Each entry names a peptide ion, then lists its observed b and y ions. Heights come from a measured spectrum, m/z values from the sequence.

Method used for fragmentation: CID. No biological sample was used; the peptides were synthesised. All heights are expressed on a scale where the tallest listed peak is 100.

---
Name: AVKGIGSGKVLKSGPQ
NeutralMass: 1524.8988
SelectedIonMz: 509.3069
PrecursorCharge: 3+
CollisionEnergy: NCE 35
peaks:
  147.076: 1  # y1
  171.113: 3  # b2
  235.160: 1  # b5 2+
  244.129: 4  # y2
  299.208: 2  # b3
  301.151: 1  # y3
  315.184: 1  # y6 2+
  356.229: 4  # b4
  364.719: 7  # y7 2+
  388.183: 4  # y4
  399.745: 4  # b9 2+
  428.766: 2  # y8 2+
  449.279: 17  # b10 2+
  457.277: 1  # y9 2+
  469.313: 7  # b5
  516.278: 9  # y5
  526.335: 1  # b6
  529.304: 8  # y11 2+
  569.869: 3  # b12 2+
  585.846: 7  # y12 2+
  613.367: 2  # b7
  613.385: 2  # b13 2+
  614.356: 92  # y13 2+
  629.362: 38  # y6
  641.896: 3  # b14 2+
  670.388: 8  # b8
  678.404: 100  # y14 2+
  690.422: 6  # b15 2+
  728.430: 23  # y7
  798.483: 7  # b9
  856.525: 1  # y8
  897.552: 1  # b10
  913.547: 1  # y9
  1000.579: 1  # y10
  1010.636: 1  # b11
  1057.600: 1  # y11
  1227.706: 1  # y13

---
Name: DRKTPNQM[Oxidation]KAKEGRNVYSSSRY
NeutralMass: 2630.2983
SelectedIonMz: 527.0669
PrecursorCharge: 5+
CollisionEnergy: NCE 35
peaks:
  169.595: 1  # y2 2+
  182.081: 2  # y1
  200.115: 2  # b5 3+
  213.111: 1  # y3 2+
  238.129: 1  # b6 3+
  251.143: 4  # b4 2+
  272.135: 4  # b2
  280.816: 1  # b7 3+
  299.669: 3  # b5 2+
  300.143: 2  # y5 2+
  338.182: 1  # y2
  356.690: 5  # b6 2+
  372.526: 1  # b9 3+
  377.856: 1  # y9 3+
  381.674: 3  # y6 2+
  396.205: 9  # b10 3+
  396.863: 1  # y10 3+
  400.230: 16  # b3
  420.720: 3  # b7 2+
  425.214: 12  # y3
  431.209: 2  # y7 2+
  481.917: 78  # b12 3+
  482.576: 14  # y12 3+
  494.237: 6  # b8 2+
  500.924: 51  # b13 3+
  501.278: 51  # b4
  512.246: 52  # y4
  548.953: 6  # y14 3+
  552.958: 11  # b14 3+
  558.285: 20  # b9 2+
  566.281: 3  # y9 2+
  590.972: 8  # b15 3+
  593.803: 11  # b10 2+
  594.791: 44  # y10 2+
  597.965: 13  # y15 3+
  598.331: 13  # b5
  599.278: 71  # y5
  623.995: 11  # b16 3+
  640.651: 9  # y16 3+
  657.851: 11  # b11 2+
  659.313: 100  # y11 2+
  678.350: 21  # b17 3+
  678.666: 21  # y17 3+
  707.360: 6  # b18 3+
  711.016: 24  # y18 3+
  712.374: 10  # b6
  723.360: 45  # y12 2+
  736.371: 1  # b19 3+
  744.699: 2  # y19 3+
  758.879: 20  # y13 2+
  762.342: 10  # y6
  765.382: 2  # b20 3+
  787.397: 1  # y20 3+
  817.415: 1  # b21 3+
  822.926: 4  # y14 2+
  839.431: 1  # y21 3+
  840.432: 1  # b7
  861.410: 3  # y7
  896.444: 1  # y15 2+
  935.489: 1  # b16 2+
  960.473: 1  # y16 2+
  975.453: 2  # y8
  987.468: 1  # b8
  1017.021: 1  # b17 2+
  1017.495: 1  # y17 2+

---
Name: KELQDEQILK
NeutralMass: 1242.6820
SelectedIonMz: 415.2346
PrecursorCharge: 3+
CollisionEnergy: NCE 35
peaks:
  147.113: 48  # y1
  186.118: 3  # b3 2+
  187.144: 5  # y3 2+
  250.147: 50  # b4 2+
  251.173: 7  # y4 2+
  258.145: 6  # b2
  260.197: 36  # y2
  307.661: 22  # b5 2+
  315.695: 8  # y5 2+
  371.229: 35  # b3
  372.182: 69  # b6 2+
  373.208: 93  # y6 2+
  373.281: 93  # y3
  436.211: 27  # b7 2+
  437.237: 8  # y7 2+
  492.753: 37  # b8 2+
  493.779: 12  # y8 2+
  499.287: 35  # b4
  501.340: 100  # y4
  549.295: 84  # b9 2+
  558.301: 12  # y9 2+
  614.314: 21  # b5
  630.382: 26  # y5
  743.357: 8  # b6
  745.409: 41  # y6
  871.416: 4  # b7
  873.468: 1  # y7
  984.500: 8  # b8
  986.552: 1  # y8

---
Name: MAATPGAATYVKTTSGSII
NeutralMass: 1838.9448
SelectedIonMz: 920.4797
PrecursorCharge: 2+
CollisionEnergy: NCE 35
peaks:
  274.122: 2  # b3
  332.218: 1  # y3
  375.170: 18  # b4
  389.239: 1  # y4
  453.269: 3  # y9 2+
  472.222: 3  # b5
  476.271: 5  # y5
  529.244: 4  # b6
  577.319: 6  # y6
  585.324: 2  # y11 2+
  600.281: 11  # b7
  620.843: 3  # y12 2+
  632.324: 3  # b13 2+
  656.361: 2  # y13 2+
  671.318: 7  # b8
  678.367: 6  # y7
  682.848: 5  # b14 2+
  726.364: 9  # b15 2+
  733.398: 100  # y15 2+
  772.366: 13  # b9
  783.922: 28  # y16 2+
  798.390: 20  # b17 2+
  806.462: 40  # y8
  819.441: 17  # y17 2+
  854.932: 50  # b18 2+
  854.959: 50  # y18 2+
  905.530: 29  # y9
  935.429: 10  # b10
  1034.498: 18  # b11
  1068.594: 20  # y10
  1162.593: 9  # b12
  1169.641: 28  # y11
  1240.678: 27  # y12
  1263.640: 4  # b13
  1311.715: 4  # y13
  1364.688: 14  # b14
  1368.737: 5  # y14
  1451.720: 5  # b15
  1465.790: 86  # y15
  1508.741: 3  # b16
  1566.837: 2  # y16
  1595.773: 4  # b17
  1637.875: 1  # y17

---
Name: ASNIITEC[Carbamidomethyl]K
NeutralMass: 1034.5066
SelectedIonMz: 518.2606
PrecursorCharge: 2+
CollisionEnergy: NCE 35
peaks:
  147.113: 1  # y1
  159.076: 1  # b2
  269.121: 1  # y4 2+
  273.119: 12  # b3
  307.143: 9  # y2
  325.663: 1  # y5 2+
  382.205: 1  # y6 2+
  386.203: 44  # b4
  436.186: 13  # y3
  439.226: 14  # y7 2+
  482.742: 11  # y8 2+
  499.287: 28  # b5
  537.234: 54  # y4
  600.335: 8  # b6
  650.318: 100  # y5
  729.378: 3  # b7
  763.402: 13  # y6
  877.445: 12  # y7
  889.408: 3  # b8
  964.477: 1  # y8

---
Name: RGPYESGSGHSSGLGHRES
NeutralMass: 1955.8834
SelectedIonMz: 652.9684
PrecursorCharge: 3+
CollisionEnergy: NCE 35
peaks:
  196.100: 1  # y3 2+
  214.130: 1  # b2
  235.092: 1  # y2
  264.630: 1  # y4 2+
  293.141: 1  # y5 2+
  302.148: 1  # b5 2+
  311.183: 1  # b3
  349.683: 1  # y6 2+
  374.175: 2  # b7 2+
  378.193: 2  # y7 2+
  391.194: 14  # y3
  417.691: 1  # b8 2+
  421.709: 3  # y8 2+
  446.201: 2  # b9 2+
  465.225: 16  # y9 2+
  474.246: 6  # b4
  514.731: 56  # b10 2+
  528.253: 24  # y4
  533.755: 16  # y10 2+
  558.247: 58  # b11 2+
  562.266: 6  # y11 2+
  585.274: 78  # y5
  601.763: 13  # b12 2+
  603.289: 34  # b5
  605.782: 10  # y12 2+
  630.274: 26  # b13 2+
  677.808: 21  # y14 2+
  686.816: 19  # b14 2+
  690.321: 5  # b6
  698.358: 20  # y6
  715.326: 26  # b15 2+
  742.330: 2  # y15 2+
  747.342: 10  # b7
  755.379: 57  # y7
  783.856: 19  # b16 2+
  823.861: 1  # y16 2+
  834.374: 18  # b8
  842.411: 85  # y8
  861.906: 3  # b17 2+
  872.388: 4  # y17 2+
  891.396: 99  # b9
  900.898: 17  # y18 2+
  926.428: 1  # b18 2+
  929.444: 100  # y9
  1028.454: 13  # b10
  1066.502: 3  # y10
  1115.486: 1  # b11
  1123.524: 2  # y11
  1202.518: 1  # b12
  1210.556: 1  # y12
  1259.540: 1  # b13
  1267.577: 1  # y13
  1354.609: 1  # y14
  1372.624: 1  # b14
  1429.646: 1  # b15
  1483.652: 1  # y15
  1646.715: 1  # y16